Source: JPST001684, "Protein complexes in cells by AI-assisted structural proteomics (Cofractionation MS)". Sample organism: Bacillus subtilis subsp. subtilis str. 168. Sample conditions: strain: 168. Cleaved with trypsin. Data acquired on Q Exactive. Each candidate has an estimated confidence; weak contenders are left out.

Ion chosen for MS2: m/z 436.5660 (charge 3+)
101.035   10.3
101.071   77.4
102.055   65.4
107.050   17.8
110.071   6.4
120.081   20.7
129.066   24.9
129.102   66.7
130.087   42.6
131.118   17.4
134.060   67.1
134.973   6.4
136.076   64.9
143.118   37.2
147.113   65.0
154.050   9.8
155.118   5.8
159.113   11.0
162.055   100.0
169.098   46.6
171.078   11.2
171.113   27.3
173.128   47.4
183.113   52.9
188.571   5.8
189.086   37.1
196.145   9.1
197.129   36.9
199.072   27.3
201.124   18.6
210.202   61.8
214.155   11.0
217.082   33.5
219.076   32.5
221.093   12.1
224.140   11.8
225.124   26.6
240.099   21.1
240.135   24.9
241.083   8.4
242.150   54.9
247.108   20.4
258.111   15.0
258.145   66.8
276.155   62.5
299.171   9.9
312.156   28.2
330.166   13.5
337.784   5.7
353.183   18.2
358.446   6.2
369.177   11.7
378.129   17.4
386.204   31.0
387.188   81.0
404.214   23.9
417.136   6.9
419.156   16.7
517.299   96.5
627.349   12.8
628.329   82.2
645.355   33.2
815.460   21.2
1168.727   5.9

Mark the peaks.
147.113 y1, 276.155 y2, 404.214 y3, 517.299 y4, 645.355 y5, 815.460 y7, 201.124 b2, 330.166 b3, 129.102 y1-18, 130.087 y1-17, 258.145 y2-18, 386.204 y3-18, 387.188 y3-17, 627.349 y5-18, 628.329 y5-17, 183.113 b2-18, 312.156 b3-18, 173.128 a2, 143.118 internal-GL-28, 171.113 internal-GL, 189.086 internal-SE-28, 199.072 internal-SE-18, 214.155 internal-LQ-28, 217.082 internal-SE, 221.093 internal-YG, 240.099 internal-QE-18, 242.150 internal-LQ, 258.111 internal-QE, 299.171 internal-GLQ, 101.071 imm. Q, 102.055 imm. E, 136.076 imm. Y

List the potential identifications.
LSEYGLQLQEK, probability 99%

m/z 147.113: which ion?
Ion y1 is the peak at m/z 147.113: the last residue (K), charge 1+.